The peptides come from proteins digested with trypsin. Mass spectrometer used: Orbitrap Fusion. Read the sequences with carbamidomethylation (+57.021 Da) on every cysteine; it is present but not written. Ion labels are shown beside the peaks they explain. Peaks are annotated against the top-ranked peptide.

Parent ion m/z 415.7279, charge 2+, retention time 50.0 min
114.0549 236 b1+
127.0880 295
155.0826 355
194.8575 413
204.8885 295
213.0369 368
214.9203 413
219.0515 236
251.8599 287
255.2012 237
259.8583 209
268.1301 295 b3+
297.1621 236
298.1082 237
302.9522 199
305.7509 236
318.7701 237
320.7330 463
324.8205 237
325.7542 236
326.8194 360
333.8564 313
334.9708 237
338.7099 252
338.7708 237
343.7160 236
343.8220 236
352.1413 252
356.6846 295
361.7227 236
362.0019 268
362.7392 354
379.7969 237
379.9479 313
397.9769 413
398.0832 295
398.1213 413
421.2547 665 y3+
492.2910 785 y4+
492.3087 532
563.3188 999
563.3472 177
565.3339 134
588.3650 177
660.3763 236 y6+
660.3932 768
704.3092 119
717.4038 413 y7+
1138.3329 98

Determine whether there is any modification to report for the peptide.
Reportable modification: yes; acetylation on the N-terminus.

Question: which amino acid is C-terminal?
Arginine (R)

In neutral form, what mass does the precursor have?
829.441 Da, i.e. (m/z − 1.00728) × 2.

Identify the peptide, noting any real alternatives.
1. [Acetyl]-AGPAAVFR [0.99]

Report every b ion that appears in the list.
b1 and b3.